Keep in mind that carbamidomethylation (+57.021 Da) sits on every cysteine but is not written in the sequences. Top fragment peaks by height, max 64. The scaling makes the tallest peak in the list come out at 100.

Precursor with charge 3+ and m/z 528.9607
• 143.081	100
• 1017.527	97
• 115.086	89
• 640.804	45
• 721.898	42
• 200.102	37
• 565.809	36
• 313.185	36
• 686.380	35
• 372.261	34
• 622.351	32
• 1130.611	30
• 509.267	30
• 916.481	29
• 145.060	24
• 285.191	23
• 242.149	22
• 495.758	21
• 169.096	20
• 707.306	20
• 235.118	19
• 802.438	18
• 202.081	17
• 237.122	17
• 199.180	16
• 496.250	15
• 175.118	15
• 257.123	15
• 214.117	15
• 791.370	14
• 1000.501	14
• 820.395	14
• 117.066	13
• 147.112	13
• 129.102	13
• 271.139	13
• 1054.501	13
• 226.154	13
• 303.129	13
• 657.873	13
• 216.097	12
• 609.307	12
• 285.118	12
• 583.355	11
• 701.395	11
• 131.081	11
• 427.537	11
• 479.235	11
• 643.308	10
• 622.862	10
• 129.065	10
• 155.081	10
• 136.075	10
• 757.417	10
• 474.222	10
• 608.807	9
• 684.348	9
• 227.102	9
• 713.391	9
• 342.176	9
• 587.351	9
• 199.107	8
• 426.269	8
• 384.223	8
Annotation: {"y1+ +K": 147.11, "y3+ +PK": 372.26, "y5+ +SQ": 587.35, "y6+ +N": 701.40, "y7+ +T": 802.44, "y8+ +N": 916.48, "y9+ +T": 1017.53, "y9++": 509.27, "y10+ +I": 1130.61, "y10++": 565.81, "y11++ +L": 622.35, "y12++ +A": 657.87, "y13++ +G": 686.38, "y14++ +A": 721.90, "y15++ +A": 757.42, "b2+ +AA": 143.08, "b3+ +A": 214.12, "b4+ +G": 271.14, "b5+ +A": 342.18, "y1-H2O+": 129.10, "y4-NH3++": 242.15, "y9-NH3+": 1000.50, "y14-NH3++": 713.39, "a2+": 115.09, "int. AG": 129.07, "int. AAG": 200.10, "int. NS": 202.08, "int. TN": 216.10, "int. PK": 226.15, "int. TNS-H2O": 285.12, "int. TNS": 303.13, "int. AGAL": 313.19}
Call: AAAGALITNTNSQPKK, probability 0.99
Theoretical neutral mass: 1583.8631 Da
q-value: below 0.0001
Measured neutral mass: 1583.860 Da
Residues whose order the peaks leave open: S12-Q13, P14-K15

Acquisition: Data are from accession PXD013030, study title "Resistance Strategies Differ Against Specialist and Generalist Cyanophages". The sample: organism: Synechococcus; treatment: cyanophage infection. Protease: trypsin. Fragment spectra were generated by HCD and measured on Q Exactive.